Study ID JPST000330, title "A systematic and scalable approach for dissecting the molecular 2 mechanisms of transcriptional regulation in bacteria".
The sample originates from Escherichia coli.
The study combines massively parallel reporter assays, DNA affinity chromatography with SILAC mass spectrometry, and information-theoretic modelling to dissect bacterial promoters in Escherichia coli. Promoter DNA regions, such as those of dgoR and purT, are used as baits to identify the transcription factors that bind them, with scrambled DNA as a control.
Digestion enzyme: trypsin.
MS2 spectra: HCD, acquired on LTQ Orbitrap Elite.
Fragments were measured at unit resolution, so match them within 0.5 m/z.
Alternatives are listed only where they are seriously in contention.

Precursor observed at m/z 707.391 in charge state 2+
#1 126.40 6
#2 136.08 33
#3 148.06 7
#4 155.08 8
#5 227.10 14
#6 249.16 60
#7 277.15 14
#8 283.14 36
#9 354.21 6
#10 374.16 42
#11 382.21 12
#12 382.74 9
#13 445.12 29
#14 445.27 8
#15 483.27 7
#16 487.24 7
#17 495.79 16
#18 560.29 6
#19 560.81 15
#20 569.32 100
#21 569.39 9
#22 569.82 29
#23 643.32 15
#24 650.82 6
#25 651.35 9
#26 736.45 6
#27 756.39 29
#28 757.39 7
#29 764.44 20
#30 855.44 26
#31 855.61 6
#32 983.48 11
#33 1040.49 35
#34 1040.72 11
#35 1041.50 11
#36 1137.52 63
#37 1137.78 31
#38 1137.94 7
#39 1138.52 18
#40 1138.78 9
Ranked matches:
* IYPGQVLRIPEE, 99%
Modified residues: none
Formula: C65H104N16O19
Monoisotopic mass: 1412.7664 Da
Explained intensity: 58%
Bond coverage: 9 of 11
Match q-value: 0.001
Source protein: Potassium binding protein Kbp (kbp, P0ADE6)
Taxon: Escherichia coli
Precursor neutral mass: 1412.767 Da
Fragment annotation:
ion	m/z
y1	148.06
y4	487.24
y5	643.32
y6	756.39
y7	855.44
y8	983.48
y9	1040.49
y10	1137.52
y11²⁺	650.82
y8-H2O²⁺	483.27
a2	249.16
b2 or y2	277.15
y3 or b3	374.16
y10²⁺ or b10²⁺	569.32
imm. Y	136.08
y6+i	757.39